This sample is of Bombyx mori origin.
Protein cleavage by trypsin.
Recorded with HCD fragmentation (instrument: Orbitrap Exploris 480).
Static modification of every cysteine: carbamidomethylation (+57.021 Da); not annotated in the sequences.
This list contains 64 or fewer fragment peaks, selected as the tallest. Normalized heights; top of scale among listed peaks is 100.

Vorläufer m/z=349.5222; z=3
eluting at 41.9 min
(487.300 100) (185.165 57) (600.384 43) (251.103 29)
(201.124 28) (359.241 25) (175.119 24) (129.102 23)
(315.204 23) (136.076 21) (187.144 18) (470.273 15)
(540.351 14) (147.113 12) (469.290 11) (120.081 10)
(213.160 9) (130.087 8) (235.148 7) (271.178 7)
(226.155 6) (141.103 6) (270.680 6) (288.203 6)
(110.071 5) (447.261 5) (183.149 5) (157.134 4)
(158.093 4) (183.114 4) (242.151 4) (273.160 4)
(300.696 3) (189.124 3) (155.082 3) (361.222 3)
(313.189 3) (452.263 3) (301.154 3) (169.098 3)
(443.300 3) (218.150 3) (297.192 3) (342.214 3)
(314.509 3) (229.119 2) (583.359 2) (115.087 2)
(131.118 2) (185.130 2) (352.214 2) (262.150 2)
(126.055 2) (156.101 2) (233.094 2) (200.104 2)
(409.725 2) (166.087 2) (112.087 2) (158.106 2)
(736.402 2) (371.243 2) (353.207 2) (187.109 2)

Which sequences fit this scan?
1. DLDYPKPAK | 99%

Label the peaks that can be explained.
147.11 = y1+, 218.15 = y2+, 315.20 = y3+, 158.11 = y3++, 443.30 = y4+, 540.35 = y5+, 270.68 = y5++, 352.21 = y6++, 409.73 = y7++, 229.12 = b2+, 129.10 = y1-H2O+, 130.09 = y1-NH3+, 297.19 = y3-H2O+, 201.12 = a2+, 136.08 = immonium Y

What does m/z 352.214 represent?
You are looking at y6++ at m/z 352.214, which corresponds to the last 6 residues (YPKPAK), charge 2+.